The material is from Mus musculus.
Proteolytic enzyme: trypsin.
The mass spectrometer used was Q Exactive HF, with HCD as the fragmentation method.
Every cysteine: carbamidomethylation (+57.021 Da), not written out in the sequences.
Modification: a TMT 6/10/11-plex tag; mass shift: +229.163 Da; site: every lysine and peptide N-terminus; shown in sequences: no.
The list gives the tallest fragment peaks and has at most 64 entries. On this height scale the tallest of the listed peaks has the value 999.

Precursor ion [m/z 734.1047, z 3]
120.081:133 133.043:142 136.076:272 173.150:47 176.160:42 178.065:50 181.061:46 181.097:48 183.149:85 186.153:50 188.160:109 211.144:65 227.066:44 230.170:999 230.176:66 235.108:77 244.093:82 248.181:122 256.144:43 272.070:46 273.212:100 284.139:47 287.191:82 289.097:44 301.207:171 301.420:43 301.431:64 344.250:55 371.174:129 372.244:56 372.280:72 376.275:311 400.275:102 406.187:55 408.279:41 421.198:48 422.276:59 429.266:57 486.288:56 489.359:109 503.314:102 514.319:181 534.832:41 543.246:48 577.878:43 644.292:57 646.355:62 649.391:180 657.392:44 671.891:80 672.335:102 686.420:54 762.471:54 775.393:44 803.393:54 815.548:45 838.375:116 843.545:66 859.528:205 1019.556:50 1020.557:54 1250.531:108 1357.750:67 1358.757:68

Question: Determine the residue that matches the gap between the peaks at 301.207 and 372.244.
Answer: The two peaks differ by 71.037; this matches alanine (A), residue mass 71.037.

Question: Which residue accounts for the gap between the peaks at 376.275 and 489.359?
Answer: The gap amounts to 113.084; the matching residue is leucine or isoleucine (L/I) at residue mass 113.084.

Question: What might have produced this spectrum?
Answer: AAGGKPAGLCPLCLK
Probability: 99%
Close rivals: -

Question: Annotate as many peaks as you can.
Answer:
  230.170 cleaved tag
  376.275 y1
  859.528 y5
  649.391 y3
  301.207 b1
  133.043 immonium C(cam)
  371.174 internal-LCP
  489.359 y2
  273.212 a1
  1358.757 y10 13C
  1357.750 y10
  843.545 b5
  422.276 b5(2+)
  429.266 b3
  372.244 b2
  486.288 b4
  344.250 a2
  1020.557 y6 13C
  762.471 y4
  1019.556 y6
  815.548 a5
  534.832 b8(2+)

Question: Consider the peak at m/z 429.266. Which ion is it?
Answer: Assignment for m/z 429.266: b3, i.e. the first 3 residues (AAG), charge 1+.

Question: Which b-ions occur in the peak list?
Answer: b1, b2, b3, b4, b5 and b8.

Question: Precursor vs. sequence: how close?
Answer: Computed m/z 734.1020, giving +3.7 ppm error.

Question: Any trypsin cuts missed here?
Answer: Missed cleavages: none.